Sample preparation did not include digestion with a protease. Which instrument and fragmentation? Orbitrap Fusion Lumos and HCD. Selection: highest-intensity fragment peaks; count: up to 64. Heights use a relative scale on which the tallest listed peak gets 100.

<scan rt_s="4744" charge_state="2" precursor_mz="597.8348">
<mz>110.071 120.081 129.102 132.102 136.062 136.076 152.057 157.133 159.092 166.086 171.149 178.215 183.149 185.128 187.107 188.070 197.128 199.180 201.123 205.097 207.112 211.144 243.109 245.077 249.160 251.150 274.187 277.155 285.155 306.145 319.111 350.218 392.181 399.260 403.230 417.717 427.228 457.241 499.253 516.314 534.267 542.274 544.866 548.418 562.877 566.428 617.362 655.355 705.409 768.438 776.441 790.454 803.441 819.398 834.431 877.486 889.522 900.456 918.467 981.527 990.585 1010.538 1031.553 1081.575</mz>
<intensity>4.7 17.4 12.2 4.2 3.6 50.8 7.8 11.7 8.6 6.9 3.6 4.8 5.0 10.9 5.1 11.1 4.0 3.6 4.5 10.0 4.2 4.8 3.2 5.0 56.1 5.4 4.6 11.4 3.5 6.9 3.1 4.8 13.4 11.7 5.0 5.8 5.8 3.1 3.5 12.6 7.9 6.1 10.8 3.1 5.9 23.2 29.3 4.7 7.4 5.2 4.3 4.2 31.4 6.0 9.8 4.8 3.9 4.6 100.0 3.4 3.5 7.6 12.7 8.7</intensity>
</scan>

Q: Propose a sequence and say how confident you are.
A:
1) IANQILHVTW (confidence 99%)

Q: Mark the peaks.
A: a2+ at 157.133; b2+ at 185.128; y1+ at 205.097; y9+ at 1081.575; immonium W at 159.092; y8+ at 1010.538; y2+ at 306.145; y4+ at 542.274; b4+ at 427.228; y6+ at 768.438; y5+ at 655.355; immonium H at 110.071; b7+ at 790.454; b8+ at 889.522